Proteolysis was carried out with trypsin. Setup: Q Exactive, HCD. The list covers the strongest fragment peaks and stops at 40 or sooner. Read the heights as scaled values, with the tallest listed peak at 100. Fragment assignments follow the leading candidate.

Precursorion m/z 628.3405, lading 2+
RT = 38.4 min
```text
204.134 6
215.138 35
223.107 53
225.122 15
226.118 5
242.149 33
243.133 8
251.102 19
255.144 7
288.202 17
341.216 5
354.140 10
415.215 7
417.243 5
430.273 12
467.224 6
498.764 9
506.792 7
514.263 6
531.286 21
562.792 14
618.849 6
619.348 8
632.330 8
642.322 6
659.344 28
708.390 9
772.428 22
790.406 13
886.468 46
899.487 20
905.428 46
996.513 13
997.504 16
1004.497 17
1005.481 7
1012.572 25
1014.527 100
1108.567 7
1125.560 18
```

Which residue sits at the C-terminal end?
Residue: arginine (R).

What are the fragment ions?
{"288.20": "y2 +LR", "417.24": "y3 +E", "531.29": "y4 +N", "659.34": "y5 +Q", "772.43": "y6 +L", "886.47": "y7 +N", "1014.53": "y8 +Q", "242.15": "b2 +LQ", "514.26": "y4-NH3", "642.32": "y5-NH3", "996.51": "y8-H2O", "997.50": "y8-NH3", "498.76": "y8-H2O 2+", "1125.56": "y9-NH3", "562.79": "y9-H2O 2+", "225.12": "b2-NH3", "467.22": "b4-NH3", "215.14": "EL-CO internal", "243.13": "EL internal"}

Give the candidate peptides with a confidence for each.
LQQNLQNELR
Assignment confidence: 99%

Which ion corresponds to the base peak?
Peak at m/z 1014.527, assigned y8: the last 8 residues (QNLQNELR), charge 1+.